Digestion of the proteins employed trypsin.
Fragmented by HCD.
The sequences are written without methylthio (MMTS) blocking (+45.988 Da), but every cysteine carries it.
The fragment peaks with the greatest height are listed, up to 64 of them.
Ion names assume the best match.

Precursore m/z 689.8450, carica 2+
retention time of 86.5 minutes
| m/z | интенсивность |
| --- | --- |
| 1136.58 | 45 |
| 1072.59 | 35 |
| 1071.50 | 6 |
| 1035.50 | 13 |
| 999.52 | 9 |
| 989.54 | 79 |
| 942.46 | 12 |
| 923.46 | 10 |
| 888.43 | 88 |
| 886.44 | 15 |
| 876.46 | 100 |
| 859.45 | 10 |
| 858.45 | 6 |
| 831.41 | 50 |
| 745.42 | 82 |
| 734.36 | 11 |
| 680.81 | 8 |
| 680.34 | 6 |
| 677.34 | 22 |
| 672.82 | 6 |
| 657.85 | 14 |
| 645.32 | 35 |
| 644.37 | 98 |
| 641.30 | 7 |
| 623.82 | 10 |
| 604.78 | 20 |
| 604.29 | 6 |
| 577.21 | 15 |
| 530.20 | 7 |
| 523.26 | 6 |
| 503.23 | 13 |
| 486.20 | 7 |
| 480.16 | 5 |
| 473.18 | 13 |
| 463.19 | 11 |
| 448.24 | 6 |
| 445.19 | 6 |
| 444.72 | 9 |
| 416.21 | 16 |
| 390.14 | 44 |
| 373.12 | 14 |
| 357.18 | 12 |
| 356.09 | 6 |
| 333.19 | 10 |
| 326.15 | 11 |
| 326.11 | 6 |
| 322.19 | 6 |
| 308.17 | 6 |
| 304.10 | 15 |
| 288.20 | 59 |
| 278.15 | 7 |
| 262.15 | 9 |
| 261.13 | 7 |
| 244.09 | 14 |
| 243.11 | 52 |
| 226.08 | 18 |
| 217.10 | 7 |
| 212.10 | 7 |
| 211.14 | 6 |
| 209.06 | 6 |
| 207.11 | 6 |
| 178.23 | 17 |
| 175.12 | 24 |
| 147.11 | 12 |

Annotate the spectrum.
[(175.12, "y1"), (226.08, "b2-NH3"), (243.11, "b2"), (261.13, "int. M[+15.9949]L"), (262.15, "y2"), (326.15, "b3-CH4SO"), (333.19, "y3"), (373.12, "b3-NH3"), (390.14, "b3"), (486.20, "b4-NH3"), (503.23, "b4"), (623.82, "y11-H2O²⁺"), (644.37, "y6"), (657.85, "p-CH4SO²⁺"), (745.42, "y7"), (858.45, "y8-H2O"), (876.46, "y8"), (989.54, "y9"), (1072.59, "y10-CH4SO"), (1136.58, "y10")]

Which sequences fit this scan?
NQM[+15.9949]LMTPTLASR
Estimated confidence: 99%
Next best: nothing close

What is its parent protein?
Inner centromere protein (Incenp, Q9WU62), residues 476 to 487.